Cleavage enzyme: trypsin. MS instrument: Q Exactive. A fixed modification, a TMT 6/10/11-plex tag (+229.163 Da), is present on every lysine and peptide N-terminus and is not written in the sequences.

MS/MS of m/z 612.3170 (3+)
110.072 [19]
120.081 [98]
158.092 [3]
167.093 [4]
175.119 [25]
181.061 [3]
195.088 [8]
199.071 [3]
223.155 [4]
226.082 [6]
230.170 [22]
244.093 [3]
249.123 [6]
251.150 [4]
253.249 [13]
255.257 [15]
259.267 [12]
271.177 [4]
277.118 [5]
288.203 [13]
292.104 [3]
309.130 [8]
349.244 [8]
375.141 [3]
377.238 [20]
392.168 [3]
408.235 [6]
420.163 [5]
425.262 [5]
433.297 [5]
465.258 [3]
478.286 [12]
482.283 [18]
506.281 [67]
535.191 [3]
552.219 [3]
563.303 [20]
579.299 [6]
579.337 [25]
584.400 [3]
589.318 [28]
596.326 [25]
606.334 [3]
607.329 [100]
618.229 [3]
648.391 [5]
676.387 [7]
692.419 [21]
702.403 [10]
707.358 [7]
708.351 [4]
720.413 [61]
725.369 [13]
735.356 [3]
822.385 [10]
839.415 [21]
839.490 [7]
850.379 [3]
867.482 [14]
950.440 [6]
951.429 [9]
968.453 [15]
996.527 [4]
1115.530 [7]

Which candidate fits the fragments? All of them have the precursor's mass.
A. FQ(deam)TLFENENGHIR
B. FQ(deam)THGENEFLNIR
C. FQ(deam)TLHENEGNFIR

A
Count of matched b and y ions: 15 for A, 5 for B and 8 for C.

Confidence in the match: 99%
Identified fragments: 110.072 is H immonium; 120.081 is F immonium; 158.092 is y1-NH3+; 167.093 is int. GH-CO; 175.119 is y1+; 195.088 is int. GH; 223.155 is int. HI-CO; 226.082 is int. EN-H2O; 230.170 is tag ion; 244.093 is int. EN; 249.123 is int. FE-CO; 251.150 is int. HI; 271.177 is y2-NH3+; 277.118 is int. FE; 288.203 is y2+; 309.130 is int. NGH; 349.244 is a1+; 377.238 is b1+; 408.235 is y3-NH3+; 425.262 is y3+; 465.258 is y4-NH3+; 478.286 is a2+; 482.283 is y4+; 506.281 is b2+; 579.299 is y5-NH3+; 579.337 is a3+; 589.318 is b3-H2O+; 596.326 is y5+; 607.329 is b3+; 692.419 is a4+; 702.403 is b4-H2O+; 707.358 is y6-H2O+; 720.413 is b4+; 725.369 is y6+; 822.385 is y7-NH3+; 839.415 is y7+; 839.490 is a5+; 867.482 is b5+; 950.440 is y8-H2O+; 951.429 is y8-NH3+; 968.453 is y8+; 996.527 is b6+; 1115.530 is y9+